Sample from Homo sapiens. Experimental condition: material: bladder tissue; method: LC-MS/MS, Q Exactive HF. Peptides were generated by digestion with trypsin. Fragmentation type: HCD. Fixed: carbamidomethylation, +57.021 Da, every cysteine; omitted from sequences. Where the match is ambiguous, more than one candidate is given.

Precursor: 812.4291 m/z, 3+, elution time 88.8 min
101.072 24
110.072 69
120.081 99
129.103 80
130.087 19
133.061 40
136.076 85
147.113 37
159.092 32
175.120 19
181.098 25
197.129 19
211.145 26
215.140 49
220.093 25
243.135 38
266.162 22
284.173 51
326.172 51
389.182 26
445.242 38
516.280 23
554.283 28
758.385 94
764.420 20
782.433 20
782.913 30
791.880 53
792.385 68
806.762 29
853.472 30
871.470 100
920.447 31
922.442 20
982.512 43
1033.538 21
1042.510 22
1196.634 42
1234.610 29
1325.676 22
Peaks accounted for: 147.113 [y1], 284.173 [y2], 782.433 [y6], 853.472 [y7], 982.512 [y8], 782.913 [y13++], 758.385 [b6], 871.470 [b7], 1196.634 [b10], 1325.676 [b11], 129.103 [y1-H2O], 130.087 [y1-NH3], 266.162 [y2-H2O], 806.762 [precursor-NH3+++], 211.145 [internal PL], 215.140 [internal LE-CO], 243.135 [internal LE], 326.172 [internal DIP], 101.072 [immonium Q], 110.072 [immonium H], 120.081 [immonium F], 159.092 [immonium W]
Top candidate: RFPLEDIPLDEKEAAQWLHK (prob. 0.90)
Precursor error: +0.4 ppm; Intensity explained: 63%; Residues the ladder does not order: R1-D6, P8-D10, A15-L18